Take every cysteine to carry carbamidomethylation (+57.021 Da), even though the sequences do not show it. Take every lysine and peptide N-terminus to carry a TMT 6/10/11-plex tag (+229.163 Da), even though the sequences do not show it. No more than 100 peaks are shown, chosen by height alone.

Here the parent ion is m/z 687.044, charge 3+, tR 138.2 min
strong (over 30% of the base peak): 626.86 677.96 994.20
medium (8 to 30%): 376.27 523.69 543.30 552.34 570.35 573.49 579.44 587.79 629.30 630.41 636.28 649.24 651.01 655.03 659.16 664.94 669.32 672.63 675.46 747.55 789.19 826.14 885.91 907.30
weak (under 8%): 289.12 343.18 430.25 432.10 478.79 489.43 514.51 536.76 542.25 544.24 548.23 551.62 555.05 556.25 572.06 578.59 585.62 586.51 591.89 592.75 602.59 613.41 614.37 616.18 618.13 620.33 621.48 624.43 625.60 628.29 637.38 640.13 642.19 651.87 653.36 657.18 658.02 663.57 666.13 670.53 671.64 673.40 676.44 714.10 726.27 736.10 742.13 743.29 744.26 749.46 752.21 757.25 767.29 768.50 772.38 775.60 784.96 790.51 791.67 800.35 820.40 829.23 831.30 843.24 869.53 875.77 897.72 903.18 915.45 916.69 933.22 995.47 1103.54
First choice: ANVISELNSILQQMNR - good
Modifications: only the fixed ones
Formula: C84[13C]4H152N25[15N]O28S
Monoisotopic mass: 2058.1095 Da
Matched intensity: 16%
Organism: Mus musculus
Precursor neutral mass: 2058.110 Da
Residues whose order the peaks leave open: A1-L7, N8-S9, L11-Q12, Q13-M14, N15-R16
Peak identities: 289.12 is y2; 543.30 is y9-H2O++; 548.23 is y4; 552.34 is y9++; 570.35 is b9-H2O++; 579.44 is b9++; 626.86 is b10-H2O++; 636.28 is b10++; 747.55 is b12-H2O++; 789.19 is y6; 885.91 is b14++; 1103.54 is y9

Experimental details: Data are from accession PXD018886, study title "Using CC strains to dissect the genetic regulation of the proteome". Derived from Mus musculus. Protease used: trypsin. Mass spectrometer: Orbitrap Fusion Lumos. Fragmentation method: CID. Fragment tolerance: 0.5 m/z.